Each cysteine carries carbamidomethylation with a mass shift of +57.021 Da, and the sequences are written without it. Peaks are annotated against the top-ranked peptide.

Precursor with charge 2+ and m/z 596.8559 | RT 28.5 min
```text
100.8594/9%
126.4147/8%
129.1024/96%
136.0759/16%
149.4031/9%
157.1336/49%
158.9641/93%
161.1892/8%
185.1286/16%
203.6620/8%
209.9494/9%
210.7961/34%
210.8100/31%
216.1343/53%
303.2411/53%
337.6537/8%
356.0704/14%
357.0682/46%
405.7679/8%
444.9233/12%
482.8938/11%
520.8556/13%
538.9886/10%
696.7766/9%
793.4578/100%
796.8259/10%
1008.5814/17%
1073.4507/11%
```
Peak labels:
793.4578  y7+
1008.5814  y9+ +SK
185.1286  b2+ +AL
129.1024  y1-H2O+
157.1336  a2+
Peptide: ALSKPELGHLK
P(correct): 0.60

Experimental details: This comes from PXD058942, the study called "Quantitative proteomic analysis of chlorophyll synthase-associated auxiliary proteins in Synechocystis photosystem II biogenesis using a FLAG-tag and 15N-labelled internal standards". organism=Synechocystis sp. PCC 6803. The study examines how chlorophyll synthase (ChlG) associates with Ycf39 and the high-light-inducible proteins HliC and HliD during photosystem II biogenesis in Synechocystis. FLAG-tagged ChlG complexes were pulled down from thylakoid membranes and quantified by mass spectrometry against 15N-labelled artificial protein standards. The deposited runs are two replicate pulldowns from the HliC knock-out strain after a shift to high light. Sample conditions: strain: FLAG-ChlG/ΔchlG/ΔhliC; genotype: FLAG-tagged ChlG, chlG deletion, hliC knockout; material: thylakoid membranes; treatment: high light (300 µmol photons m-2 s-1); time: 2 h high light; medium: BG11; extract: anti-FLAG pulldown of FLAG-ChlG complexes. For digestion, trypsin was used. Spectra from Q Exactive HF.